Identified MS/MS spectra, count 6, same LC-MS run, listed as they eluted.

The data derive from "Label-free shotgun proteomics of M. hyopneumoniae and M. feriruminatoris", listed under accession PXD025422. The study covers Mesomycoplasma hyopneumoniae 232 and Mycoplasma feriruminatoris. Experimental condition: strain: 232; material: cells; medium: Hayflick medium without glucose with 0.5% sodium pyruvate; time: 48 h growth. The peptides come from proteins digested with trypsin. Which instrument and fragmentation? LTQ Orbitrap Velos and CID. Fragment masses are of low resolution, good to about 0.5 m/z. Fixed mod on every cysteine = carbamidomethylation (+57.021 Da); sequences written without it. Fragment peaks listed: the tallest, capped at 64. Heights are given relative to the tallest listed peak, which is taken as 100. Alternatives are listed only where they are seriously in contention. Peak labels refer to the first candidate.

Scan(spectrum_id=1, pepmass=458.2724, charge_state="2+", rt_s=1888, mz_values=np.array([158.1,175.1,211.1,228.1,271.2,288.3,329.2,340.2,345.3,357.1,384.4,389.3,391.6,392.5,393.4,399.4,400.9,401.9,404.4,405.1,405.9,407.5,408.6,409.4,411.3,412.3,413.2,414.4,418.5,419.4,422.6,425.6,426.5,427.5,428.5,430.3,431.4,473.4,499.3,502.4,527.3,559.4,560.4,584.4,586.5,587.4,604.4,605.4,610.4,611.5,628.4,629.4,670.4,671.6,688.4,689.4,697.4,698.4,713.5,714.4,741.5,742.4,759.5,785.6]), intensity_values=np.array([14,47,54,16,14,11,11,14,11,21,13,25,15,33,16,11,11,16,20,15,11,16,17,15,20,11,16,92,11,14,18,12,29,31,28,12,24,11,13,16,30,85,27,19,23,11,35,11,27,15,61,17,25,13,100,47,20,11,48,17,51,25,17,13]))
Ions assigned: y1 (175.1), y2 (288.3), y3 (389.3), y4 (502.4), y5 (559.4), y6 (688.4), b2 (228.1), b3 (357.1), b5 (527.3), b6 (628.4), b7 (741.5), y6-H2O (670.4), b2-NH3 (211.1), b3-NH3 (340.2), b6-H2O (610.4), a3 (329.2), y2-NH3 or y5-H2O++ (271.2), y5 isotope (560.4), b6 isotope (629.4), y6-H2O isotope (671.6), y6 isotope (689.4), b7 isotope (742.4)
Match: AREGLTLR, near certain, 99%
Mods: none; Monoisotopic mass: 914.5298 Da; Precursor mass error: +0.5 ppm; Backbone bonds with an ion: 6 of 7; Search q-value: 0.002; Source protein: Large ribosomal subunit protein bL33 (rpmG, Q5ZZM8); Species: Mesomycoplasma hyopneumoniae

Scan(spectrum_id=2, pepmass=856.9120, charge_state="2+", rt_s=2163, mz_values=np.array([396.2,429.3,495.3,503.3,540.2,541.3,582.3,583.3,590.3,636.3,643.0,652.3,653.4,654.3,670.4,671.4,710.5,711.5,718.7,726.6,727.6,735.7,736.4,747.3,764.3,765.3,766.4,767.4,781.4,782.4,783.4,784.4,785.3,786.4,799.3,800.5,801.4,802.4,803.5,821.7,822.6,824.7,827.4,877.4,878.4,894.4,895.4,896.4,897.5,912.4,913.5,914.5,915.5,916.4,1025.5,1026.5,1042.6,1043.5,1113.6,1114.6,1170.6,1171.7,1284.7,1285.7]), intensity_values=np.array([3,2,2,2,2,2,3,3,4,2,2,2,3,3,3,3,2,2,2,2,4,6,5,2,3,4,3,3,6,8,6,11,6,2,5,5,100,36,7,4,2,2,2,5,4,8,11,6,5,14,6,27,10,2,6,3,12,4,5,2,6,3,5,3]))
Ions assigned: y4 (503.3), y5 (590.3), y7 (801.4), y8 (914.5), y9 (1042.6), y10 (1113.6), y11 (1170.6), y12 (1284.7), b4 (429.3), b8 (799.3), b9 (912.4), y7-NH3 (784.4), y9-NH3 (1025.5), b6-H2O (582.3), b6-NH3 (583.3), b7-H2O (653.4), b7-NH3 (654.3), b8-H2O (781.4), b8-NH3 (782.4), b9-H2O (894.4), b9-NH3 (895.4), y7-NH3 isotope (785.3), y7 isotope (802.4), b9 isotope (913.5), y8 isotope (915.5), y9-NH3 isotope (1026.5), y9 isotope (1043.5), y10 isotope (1114.6), y11 isotope (1171.7), y12 isotope (1285.7)
Match: LEGENGAQLPNSNQNK, near certain, 99%
Mods: none; Monoisotopic mass: 1711.8125 Da; Precursor mass error: -1.8 ppm; Backbone bonds with an ion: 8 of 15; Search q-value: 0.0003; Source protein: DUF1410 domain-containing protein (mhp446, Q600K9); Species: Mesomycoplasma hyopneumoniae

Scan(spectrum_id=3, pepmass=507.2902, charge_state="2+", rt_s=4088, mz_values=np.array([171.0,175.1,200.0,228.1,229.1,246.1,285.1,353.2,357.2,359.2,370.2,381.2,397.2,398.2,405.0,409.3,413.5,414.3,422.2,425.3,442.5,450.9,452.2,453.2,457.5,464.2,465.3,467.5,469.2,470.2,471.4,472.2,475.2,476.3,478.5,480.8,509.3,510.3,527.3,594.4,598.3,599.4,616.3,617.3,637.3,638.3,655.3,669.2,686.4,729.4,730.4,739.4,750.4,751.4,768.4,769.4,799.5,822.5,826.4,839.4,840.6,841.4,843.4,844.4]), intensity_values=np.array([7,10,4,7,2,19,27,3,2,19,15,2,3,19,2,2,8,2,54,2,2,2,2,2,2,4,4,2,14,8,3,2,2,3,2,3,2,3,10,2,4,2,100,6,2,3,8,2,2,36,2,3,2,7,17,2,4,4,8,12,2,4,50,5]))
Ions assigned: y1 (175.1), y2 (246.1), y3 (359.2), y5 (616.3), y6 (729.4), y7 (843.4), y7++ (422.2), b2 (171.0), b3 (285.1), b4 (398.2), b5 (527.3), b6 (655.3), b7 (768.4), b8 (839.4), y2-H2O (228.1), y4-H2O (469.2), y5-H2O (598.3), y7-NH3 (826.4), b5-H2O (509.3), b5-NH3 (510.3), b6-NH3 (638.3), b7-H2O (750.4), b7-NH3 (751.4), a4 (370.2), y5 isotope (617.3), y6 isotope (730.4), b7 isotope (769.4), b8 isotope (840.6), y7 isotope (844.4)
Match: GINLEQLAR, near certain, 99%
Mods: none; Monoisotopic mass: 1012.5665 Da; Precursor mass error: -0.7 ppm; Backbone bonds with an ion: 7 of 8; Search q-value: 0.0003; Source protein: DUF4231 domain-containing protein (mhp086, Q601W5); Species: Mesomycoplasma hyopneumoniae

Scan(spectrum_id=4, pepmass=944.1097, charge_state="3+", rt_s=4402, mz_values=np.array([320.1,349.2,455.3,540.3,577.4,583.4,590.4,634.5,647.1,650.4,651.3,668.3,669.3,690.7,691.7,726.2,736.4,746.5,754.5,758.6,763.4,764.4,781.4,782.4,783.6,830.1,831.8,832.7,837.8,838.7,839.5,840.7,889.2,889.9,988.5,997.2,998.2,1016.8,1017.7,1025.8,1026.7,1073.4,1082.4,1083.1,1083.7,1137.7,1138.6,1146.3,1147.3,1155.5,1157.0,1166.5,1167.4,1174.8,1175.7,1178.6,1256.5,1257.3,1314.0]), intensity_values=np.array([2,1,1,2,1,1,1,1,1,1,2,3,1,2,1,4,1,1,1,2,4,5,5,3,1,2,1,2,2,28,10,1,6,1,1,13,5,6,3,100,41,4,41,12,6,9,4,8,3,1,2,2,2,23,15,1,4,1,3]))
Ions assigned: y13++ (726.2), y16++ (889.2), y19++ (1025.8), y20++ (1082.4), y21++ (1146.3), y22++ (1174.8), y23++ (1256.5), y24++ (1314.0), b3 (320.1), b6 (668.3), b7 (781.4), b7-H2O (763.4), b7-NH3 (764.4), y7 or y15++ (838.7), y18++ or b19++ (997.2), b6 isotope (669.3), b7 isotope (782.4)
Match: GFDYGQIGDTTPQASNPQDRVGMTFK, near certain, 99%
Mods: none; Monoisotopic mass: 2829.3028 Da; Precursor mass error: +1.6 ppm; Backbone bonds with an ion: 8 of 25; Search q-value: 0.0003; Source protein: P110 membrane protein (p110, Q600G1); Species: Mesomycoplasma hyopneumoniae

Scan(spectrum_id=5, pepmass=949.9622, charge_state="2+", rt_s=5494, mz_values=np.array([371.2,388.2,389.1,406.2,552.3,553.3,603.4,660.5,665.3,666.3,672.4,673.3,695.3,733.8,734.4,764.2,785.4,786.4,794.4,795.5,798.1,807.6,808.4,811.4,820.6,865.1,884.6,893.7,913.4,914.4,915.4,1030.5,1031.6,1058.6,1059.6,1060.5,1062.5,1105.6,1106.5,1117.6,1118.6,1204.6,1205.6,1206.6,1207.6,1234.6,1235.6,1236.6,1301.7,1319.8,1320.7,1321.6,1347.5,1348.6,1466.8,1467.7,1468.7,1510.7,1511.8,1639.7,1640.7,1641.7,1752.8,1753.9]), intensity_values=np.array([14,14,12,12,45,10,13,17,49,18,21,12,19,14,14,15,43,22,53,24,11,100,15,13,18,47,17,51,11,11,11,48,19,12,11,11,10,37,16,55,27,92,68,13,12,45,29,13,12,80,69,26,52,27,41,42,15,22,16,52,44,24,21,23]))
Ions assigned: y4 (552.3), y5 (665.3), y6 (794.4), y8 (1030.5), y9 (1117.6), y10 (1204.6), y11 (1319.8), y11++ (660.5), y12 (1466.8), y12++ (733.8), y13++ (807.6), y14++ (865.1), y15++ (893.7), b6 (695.3), b10 (1105.6), b11 (1234.6), b12 (1347.5), b13 (1510.7), b14 (1639.7), b14++ (820.6), b15 (1752.8), y3-H2O (371.2), y7-H2O (913.4), y7-NH3 (914.4), y11-H2O (1301.7), y15-H2O++ (884.6), b7-H2O (764.2), y4 isotope (553.3), y5 isotope (666.3), y6 isotope (795.5), y8 isotope (1031.6), b10 isotope (1106.5), y9 isotope (1118.6), y10 isotope (1205.6), b11 isotope (1235.6), y11 isotope (1320.7), b12 isotope (1348.6), y12 isotope (1467.7), b13 isotope (1511.8), b14 isotope (1640.7), b15 isotope (1753.9)
Match: IGDFFDSSVHEIYEIK, near certain, 99%
Mods: none; Monoisotopic mass: 1897.9098 Da; Precursor mass error: +0.0 ppm; Backbone bonds with an ion: 14 of 15; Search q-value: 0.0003; Source protein: Protein GrpE (grpE, Q602D9); Species: Mesomycoplasma hyopneumoniae

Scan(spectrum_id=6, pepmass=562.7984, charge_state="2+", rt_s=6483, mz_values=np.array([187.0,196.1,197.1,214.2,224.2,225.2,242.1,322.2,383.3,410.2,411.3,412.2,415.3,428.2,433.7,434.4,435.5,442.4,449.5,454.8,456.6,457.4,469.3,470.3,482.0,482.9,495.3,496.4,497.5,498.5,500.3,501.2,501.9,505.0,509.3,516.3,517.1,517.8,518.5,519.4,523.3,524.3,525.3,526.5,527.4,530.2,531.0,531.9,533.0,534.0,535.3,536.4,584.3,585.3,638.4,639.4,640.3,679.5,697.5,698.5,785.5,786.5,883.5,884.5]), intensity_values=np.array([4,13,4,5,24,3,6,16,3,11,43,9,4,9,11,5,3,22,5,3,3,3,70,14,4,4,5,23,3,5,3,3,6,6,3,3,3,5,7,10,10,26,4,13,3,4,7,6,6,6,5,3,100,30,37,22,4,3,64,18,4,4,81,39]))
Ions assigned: y2 (322.2), y3 (469.3), y4 (584.3), y5 (697.5), y6 (883.5), y6++ (442.4), b2 (242.1), b3 (428.2), y5-H2O (679.5), b2-H2O (224.2), b3-H2O (410.2), b3-NH3 (411.3), b4-H2O (523.3), b4-NH3 (524.3), b5-H2O (638.4), b6-H2O (785.5), a2 (214.2), b3-NH3 isotope (412.2), y3 isotope (470.3), b4-NH3 isotope (525.3), y4 isotope (585.3), y5 isotope (698.5), y6 isotope (884.5)
Match: QLWIDFFR, near certain, 99%
Mods: none; Monoisotopic mass: 1123.5815 Da; Precursor mass error: +0.7 ppm; Backbone bonds with an ion: 5 of 7; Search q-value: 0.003; Source protein: Alanine--tRNA ligase (alaS, Q601M2); Species: Mesomycoplasma hyopneumoniae